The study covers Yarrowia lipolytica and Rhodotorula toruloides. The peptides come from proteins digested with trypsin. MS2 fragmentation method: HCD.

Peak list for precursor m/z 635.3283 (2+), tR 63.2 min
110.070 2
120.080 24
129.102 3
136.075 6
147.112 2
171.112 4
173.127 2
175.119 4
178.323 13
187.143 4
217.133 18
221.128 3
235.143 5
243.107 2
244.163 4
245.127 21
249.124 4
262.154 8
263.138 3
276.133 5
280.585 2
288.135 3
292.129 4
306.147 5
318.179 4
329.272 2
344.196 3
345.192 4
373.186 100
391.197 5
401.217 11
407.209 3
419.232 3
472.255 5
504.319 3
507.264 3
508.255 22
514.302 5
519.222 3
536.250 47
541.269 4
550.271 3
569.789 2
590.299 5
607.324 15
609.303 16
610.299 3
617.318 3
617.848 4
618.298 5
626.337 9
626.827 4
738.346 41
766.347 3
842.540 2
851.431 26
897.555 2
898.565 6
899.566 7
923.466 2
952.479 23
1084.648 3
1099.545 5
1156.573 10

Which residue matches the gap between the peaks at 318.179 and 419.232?
For a gap of 101.053, the match is threonine (T), with residue mass 101.048.

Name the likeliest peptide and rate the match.
LGFTIETTTMR
Match confidence: very high

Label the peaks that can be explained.
y6 = 738.35, y7 = 851.43, Imm-F = 120.08, y8 = 952.48, y4 = 508.26, y5 = 609.30, b4-H2O = 401.22, y10 = 1156.57, internal-GFT = 306.15, y9 = 1099.55, b5-H2O = 514.30, y9-H2O 2+ = 541.27, b2 = 171.11, b3 = 318.18, y1 = 175.12, b4 = 419.23, y9 2+ = 550.27, internal-GFT-H2O = 288.14, y3 = 407.21, y10-H2O 2+ = 569.79